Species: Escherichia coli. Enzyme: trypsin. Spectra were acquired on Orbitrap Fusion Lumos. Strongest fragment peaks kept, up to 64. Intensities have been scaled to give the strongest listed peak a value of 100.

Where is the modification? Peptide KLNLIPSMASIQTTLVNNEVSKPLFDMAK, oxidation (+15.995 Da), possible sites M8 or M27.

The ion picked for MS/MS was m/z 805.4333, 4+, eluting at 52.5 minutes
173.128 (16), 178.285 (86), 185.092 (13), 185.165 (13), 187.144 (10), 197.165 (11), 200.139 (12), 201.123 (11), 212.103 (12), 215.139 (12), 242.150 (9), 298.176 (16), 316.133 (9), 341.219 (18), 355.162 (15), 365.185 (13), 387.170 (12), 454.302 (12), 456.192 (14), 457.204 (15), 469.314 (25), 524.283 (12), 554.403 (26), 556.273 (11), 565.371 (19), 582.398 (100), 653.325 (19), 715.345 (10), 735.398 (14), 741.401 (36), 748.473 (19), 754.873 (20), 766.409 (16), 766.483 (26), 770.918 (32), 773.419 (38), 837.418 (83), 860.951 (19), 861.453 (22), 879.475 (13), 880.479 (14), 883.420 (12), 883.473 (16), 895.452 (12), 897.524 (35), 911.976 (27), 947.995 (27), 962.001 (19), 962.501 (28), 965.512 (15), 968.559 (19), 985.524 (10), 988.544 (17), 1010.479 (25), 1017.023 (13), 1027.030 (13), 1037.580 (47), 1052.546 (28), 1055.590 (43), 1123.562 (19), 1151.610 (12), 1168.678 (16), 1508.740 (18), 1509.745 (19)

The modification is placed on M27, which gives KLNLIPSMASIQTTLVNNEVSKPLFDM[Oxidation]AK. Modification at M27 explains y7 at 837.418, b8 at 897.524 and b10 at 1055.590; modification at M8 does not.

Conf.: 99%
Peak annotations: 185.09 [internal PS]; 187.14 [internal TL-CO]; 200.14 [y2-H2O]; 201.12 [y2-NH3]; 215.14 [internal TL]; 242.15 [internal IQ]; 298.18 [internal IPS]; 316.13 [internal PSM]; 341.22 [internal LNL]; 365.19 [y3]; 387.17 [internal PSMA]; 454.30 [internal LNLI]; 457.20 [internal VNNE]; 469.31 [b4]; 554.40 [a5]; 565.37 [b5-NH3]; 582.40 [b5]; 741.40 [b14-NH3++]; 748.47 [b7-H2O]; 754.87 [y13++]; 766.48 [b7]; 773.42 [y7-CH4SO]; 837.42 [y7]; 860.95 [y15++]; 861.45 [y15++ isotope]; 897.52 [b8]; 962.00 [y17++]; 962.50 [y17++ isotope]; 965.51 [y8]; 968.56 [b9]; 988.54 [y9-CH4SO]; 1017.02 [y18-H2O++]; 1037.58 [b10-H2O]; 1052.55 [y9]; 1055.59 [b10]; 1151.61 [y10]; 1168.68 [b11]; 1508.74 [y13]; 1509.75 [y13 isotope]